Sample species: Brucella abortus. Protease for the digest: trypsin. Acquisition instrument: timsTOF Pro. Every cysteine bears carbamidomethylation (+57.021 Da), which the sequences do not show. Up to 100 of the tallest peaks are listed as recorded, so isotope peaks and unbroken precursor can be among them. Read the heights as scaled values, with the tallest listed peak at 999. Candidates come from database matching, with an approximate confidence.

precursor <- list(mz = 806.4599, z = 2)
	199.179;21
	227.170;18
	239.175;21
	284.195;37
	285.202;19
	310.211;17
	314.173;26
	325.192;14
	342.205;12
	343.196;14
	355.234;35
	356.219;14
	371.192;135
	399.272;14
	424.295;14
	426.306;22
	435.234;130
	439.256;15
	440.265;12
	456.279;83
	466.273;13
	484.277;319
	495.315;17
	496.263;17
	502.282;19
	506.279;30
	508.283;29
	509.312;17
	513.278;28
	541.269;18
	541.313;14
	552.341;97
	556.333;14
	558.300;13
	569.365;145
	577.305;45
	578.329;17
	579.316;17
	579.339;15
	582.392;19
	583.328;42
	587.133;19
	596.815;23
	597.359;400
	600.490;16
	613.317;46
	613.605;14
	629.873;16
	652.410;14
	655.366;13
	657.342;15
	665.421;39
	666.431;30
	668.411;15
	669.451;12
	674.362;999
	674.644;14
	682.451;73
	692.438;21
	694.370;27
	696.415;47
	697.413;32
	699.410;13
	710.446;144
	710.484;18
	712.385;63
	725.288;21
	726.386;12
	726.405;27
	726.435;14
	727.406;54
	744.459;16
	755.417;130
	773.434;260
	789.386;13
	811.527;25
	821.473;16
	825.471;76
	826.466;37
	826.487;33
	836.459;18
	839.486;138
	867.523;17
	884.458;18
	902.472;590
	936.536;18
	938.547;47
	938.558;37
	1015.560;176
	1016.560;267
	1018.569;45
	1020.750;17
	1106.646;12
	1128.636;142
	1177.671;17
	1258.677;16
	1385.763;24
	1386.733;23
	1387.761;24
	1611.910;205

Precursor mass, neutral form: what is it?
1610.905 Da, where the mass equals 2 times (m/z − 1.00728).

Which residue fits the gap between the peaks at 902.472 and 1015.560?
The distance between the peaks is 113.088, which fits the residue mass of leucine or isoleucine (L/I), 113.084.

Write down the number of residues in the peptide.
Peptide length = 15 residues.

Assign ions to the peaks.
{"435.234": "y3 +PYR", "506.279": "y4 +A", "577.305": "y5 +A", "674.362": "y6 +P", "773.434": "y7 +V", "902.472": "y8 +E", "1015.560": "y9 +I", "508.283": "y9^2", "1128.636": "y10 +L", "1385.763": "y13 +GAE", "284.195": "b3 +LLG", "355.234": "b4 +A", "484.277": "b5 +E", "597.359": "b6 +L", "710.446": "b7 +I", "839.486": "b8 +E", "938.558": "b9 +V", "1106.646": "b11 +PA", "1177.671": "b12 +A", "657.342": "y6-NH3", "884.458": "y8-H2O", "466.273": "b5-H2O", "692.438": "b7-H2O", "821.473": "b8-H2O", "199.179": "a2", "456.279": "a5", "569.365": "a6", "682.451": "a7", "1611.910": "prec", "314.173": "AEL internal", "342.205": "IEV internal", "356.219": "ELI internal", "371.192": "LGAE internal", "439.256": "IEVP internal"}

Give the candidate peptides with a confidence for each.
- LLGAELIEVPAAPYR (confidence 0.99)

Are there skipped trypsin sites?
Zero.

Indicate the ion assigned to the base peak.
m/z 674.362 corresponds to y6, i.e. the last 6 residues (PAAPYR), charge 1+.

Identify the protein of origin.
Cysteine synthase (BruAb1_1058, Q57D78), residues 106 to 120.

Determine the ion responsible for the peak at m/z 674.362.
It is y6 at m/z 674.362: the last 6 residues (PAAPYR), charge 1+.